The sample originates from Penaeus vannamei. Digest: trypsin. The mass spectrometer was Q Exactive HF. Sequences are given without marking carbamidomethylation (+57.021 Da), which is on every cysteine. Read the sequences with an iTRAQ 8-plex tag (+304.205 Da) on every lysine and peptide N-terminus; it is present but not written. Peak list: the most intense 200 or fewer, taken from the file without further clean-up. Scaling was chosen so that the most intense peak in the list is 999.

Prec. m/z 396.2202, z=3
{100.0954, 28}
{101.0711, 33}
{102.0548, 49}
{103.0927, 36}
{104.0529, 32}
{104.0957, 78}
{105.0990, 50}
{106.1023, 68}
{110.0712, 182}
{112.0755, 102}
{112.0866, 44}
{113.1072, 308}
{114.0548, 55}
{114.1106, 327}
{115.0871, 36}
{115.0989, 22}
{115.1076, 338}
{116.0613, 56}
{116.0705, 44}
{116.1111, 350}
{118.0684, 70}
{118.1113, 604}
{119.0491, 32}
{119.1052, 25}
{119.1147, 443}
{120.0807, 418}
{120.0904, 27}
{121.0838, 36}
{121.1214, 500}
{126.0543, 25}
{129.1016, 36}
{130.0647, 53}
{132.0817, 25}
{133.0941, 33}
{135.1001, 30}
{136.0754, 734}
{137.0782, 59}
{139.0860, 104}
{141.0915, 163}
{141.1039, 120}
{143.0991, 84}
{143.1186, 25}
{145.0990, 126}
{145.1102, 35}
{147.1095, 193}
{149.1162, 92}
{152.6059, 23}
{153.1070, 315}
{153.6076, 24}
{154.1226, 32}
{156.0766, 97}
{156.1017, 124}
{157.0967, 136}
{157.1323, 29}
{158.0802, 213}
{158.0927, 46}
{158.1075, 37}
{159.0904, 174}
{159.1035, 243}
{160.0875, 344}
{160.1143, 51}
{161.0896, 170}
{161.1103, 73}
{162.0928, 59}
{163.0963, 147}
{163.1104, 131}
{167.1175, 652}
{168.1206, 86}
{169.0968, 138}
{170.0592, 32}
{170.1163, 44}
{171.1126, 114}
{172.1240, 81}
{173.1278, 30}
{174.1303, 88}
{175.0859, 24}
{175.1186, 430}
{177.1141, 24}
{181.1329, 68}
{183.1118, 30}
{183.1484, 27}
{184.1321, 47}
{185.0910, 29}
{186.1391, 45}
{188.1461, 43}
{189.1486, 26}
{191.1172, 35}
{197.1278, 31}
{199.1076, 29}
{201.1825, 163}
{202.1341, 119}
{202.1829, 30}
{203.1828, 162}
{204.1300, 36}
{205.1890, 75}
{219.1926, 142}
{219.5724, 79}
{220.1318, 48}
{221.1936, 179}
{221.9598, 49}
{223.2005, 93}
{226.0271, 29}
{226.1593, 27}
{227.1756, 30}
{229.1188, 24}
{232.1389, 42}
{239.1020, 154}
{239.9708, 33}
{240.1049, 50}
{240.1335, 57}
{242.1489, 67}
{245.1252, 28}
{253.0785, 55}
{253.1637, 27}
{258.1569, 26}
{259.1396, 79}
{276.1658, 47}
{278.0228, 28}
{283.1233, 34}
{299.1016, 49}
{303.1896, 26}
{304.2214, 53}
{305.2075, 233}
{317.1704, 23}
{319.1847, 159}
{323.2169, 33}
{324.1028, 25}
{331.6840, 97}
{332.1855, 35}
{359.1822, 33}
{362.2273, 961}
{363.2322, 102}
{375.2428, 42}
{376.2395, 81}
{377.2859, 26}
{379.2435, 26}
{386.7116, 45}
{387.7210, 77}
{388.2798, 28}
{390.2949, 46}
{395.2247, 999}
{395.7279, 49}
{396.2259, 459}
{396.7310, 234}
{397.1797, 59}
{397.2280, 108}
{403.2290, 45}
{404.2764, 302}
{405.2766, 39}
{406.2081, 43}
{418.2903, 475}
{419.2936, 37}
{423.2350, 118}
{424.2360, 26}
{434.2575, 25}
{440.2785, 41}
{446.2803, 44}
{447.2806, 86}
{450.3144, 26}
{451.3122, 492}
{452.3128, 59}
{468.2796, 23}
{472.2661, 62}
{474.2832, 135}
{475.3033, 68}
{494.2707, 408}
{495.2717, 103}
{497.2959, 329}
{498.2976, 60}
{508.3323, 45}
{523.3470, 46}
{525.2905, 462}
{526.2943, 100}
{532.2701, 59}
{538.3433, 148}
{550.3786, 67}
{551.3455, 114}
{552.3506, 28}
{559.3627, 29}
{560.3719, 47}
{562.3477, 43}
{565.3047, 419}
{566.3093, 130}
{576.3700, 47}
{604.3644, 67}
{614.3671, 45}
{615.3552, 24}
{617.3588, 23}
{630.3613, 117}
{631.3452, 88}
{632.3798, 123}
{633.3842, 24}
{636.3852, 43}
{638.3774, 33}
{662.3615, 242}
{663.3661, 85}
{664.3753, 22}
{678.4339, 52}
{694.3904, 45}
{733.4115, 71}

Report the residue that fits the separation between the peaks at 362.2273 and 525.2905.
The gap amounts to 163.0632; the matching residue is tyrosine (Y) at residue mass 163.0633.

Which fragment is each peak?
[(175.12, "y1 +R"), (276.17, "y2 +T"), (423.24, "y3 +F"), (494.27, "y4 +A"), (565.30, "y5 +A"), (662.36, "y6 +P"), (331.68, "y6^2"), (362.23, "b1 +G"), (525.29, "b2 +Y"), (158.09, "y1-NH3"), (258.16, "y2-H2O"), (259.14, "y2-NH3"), (406.21, "y3-NH3"), (497.30, "a2"), (240.13, "internal-PAA"), (112.09, "imm. R-NH3"), (136.08, "imm. Y"), (113.11, "reporter"), (114.11, "reporter"), (115.11, "reporter"), (116.11, "reporter"), (118.11, "reporter"), (119.11, "reporter"), (119.11, "reporter"), (121.12, "reporter"), (137.08, "imm. Y iso1"), (332.19, "y6^2 iso1"), (363.23, "b1 iso1"), (424.24, "y3 iso1"), (495.27, "y4 iso1"), (498.30, "a2 iso1"), (526.29, "b2 iso1"), (566.31, "y5 iso1"), (663.37, "y6 iso1"), (664.38, "y6 iso2")]

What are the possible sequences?
GYPAAFTR
Reliability: 99%
Also possible: n/a

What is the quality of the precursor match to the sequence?
The m/z should be 396.2222 in theory, so the error is -5.2 ppm.

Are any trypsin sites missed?
Count: 0.

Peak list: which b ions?
b1 and b2.

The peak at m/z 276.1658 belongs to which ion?
What appears at m/z 276.1658 is y2, namely the last 2 residues (TR), charge 1+.